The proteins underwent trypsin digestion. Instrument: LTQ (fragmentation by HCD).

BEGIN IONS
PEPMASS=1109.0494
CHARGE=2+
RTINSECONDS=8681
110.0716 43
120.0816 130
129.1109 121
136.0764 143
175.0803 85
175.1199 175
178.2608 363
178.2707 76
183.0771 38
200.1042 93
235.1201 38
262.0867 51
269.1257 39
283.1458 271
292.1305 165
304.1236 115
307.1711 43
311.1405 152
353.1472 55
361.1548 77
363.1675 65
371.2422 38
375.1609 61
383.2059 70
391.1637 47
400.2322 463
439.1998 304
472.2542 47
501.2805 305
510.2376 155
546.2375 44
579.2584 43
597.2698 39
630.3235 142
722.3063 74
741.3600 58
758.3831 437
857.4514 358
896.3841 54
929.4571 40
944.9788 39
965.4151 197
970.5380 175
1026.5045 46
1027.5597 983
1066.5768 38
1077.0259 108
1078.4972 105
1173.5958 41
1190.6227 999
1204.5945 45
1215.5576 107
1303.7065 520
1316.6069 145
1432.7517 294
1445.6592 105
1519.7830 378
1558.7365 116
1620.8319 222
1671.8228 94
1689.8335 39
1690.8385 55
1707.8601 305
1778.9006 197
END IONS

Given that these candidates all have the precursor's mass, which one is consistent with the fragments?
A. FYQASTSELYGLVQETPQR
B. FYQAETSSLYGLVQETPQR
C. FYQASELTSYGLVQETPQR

A - FYQASTSELYGLVQETPQR. Per candidate, the matched b and y ions number 19 for A, 15 for B and 16 for C.

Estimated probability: 99%
Matched peaks:
  175.1199 y1
  400.2322 y3
  501.2805 y4
  630.3235 y5
  758.3831 y6
  857.4514 y7
  970.5380 y8
  1027.5597 y9
  1190.6227 y10
  1303.7065 y11
  1432.7517 y12
  1519.7830 y13
  1620.8319 y14
  1707.8601 y15
  1778.9006 y16
  311.1405 b2
  439.1998 b3
  510.2376 b4
  597.2698 b5
  383.2059 y3-NH3
  741.3600 y6-NH3
  1173.5958 y10-NH3
  1690.8385 y15-NH3
  944.9788 y17-H2O^2
  1026.5045 y18-H2O^2
  579.2584 b5-H2O
  896.3841 b8-H2O
  283.1458 a2
  200.1042 QA internal
  292.1305 YQ internal
  363.1675 YQA internal
  120.0816 imm(F)
  136.0764 imm(Y)